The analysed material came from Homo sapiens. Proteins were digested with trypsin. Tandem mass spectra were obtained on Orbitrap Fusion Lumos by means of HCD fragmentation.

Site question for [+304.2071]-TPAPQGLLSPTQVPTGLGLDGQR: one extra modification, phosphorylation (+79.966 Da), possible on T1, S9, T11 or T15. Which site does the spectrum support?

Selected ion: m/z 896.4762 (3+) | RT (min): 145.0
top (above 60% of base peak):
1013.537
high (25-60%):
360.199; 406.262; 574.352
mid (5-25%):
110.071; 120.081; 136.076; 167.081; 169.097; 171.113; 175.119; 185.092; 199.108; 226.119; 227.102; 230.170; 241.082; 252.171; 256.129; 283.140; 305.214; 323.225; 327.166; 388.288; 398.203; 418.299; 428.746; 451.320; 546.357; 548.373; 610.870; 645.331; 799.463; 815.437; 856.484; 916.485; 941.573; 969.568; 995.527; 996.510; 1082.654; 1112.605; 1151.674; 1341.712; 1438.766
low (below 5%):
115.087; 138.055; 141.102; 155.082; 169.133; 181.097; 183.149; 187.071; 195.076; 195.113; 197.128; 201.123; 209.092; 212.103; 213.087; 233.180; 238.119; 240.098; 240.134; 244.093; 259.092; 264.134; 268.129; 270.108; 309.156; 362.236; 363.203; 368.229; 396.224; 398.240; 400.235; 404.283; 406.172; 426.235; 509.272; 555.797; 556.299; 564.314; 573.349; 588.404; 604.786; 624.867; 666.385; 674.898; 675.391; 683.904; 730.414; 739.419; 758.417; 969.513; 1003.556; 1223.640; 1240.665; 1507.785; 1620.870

The ion evidence from y13 at 1341.712 and y14 at 1438.766 matches a modified S9 and not a modification on T11. ion(s): y10 at 1013.537, y11 at 1112.605 and y14 at 1438.766 | fits: S9 | does not fit: T15. The observation of b1 at 406.262, b3 at 574.352 and b6 at 856.484 is consistent with S9 and inconsistent with T1. The position is S9, as in [+304.2071]-TPAPQGLLS[+79.9663]PTQVPTGLGLDGQR.

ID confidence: confident
What each peak is:
141.102 internal-PA-CO
169.097 internal-PA
169.133 internal-VP-CO
171.113 internal-GL
175.119 y1
181.097 internal-PT-H2O
197.128 internal-VP
199.108 internal-PT
226.119 internal-PQ
238.119 y4^2+
256.129 internal-PTG
283.140 internal-PQG
305.214 cleaved tag
309.156 internal-PTQ-H2O
327.166 internal-PTQ
360.199 y3
396.224 internal-PQGL
406.262 b1
426.235 internal-PTQV
546.357 a3
564.314 internal-PAPQGL
574.352 b3
645.331 y6
758.417 y7
799.463 b5
815.437 y8
856.484 b6
916.485 y9
941.573 a7
969.568 b7
995.527 y10-H2O
996.510 y10-NH3
1013.537 y10
1082.654 b8
1112.605 y11
1151.674 b9-H3PO4
1223.640 y12-NH3
1240.665 y12
1341.712 y13
1438.766 y14
1507.785 y15-H3PO4
1620.870 y16-H3PO4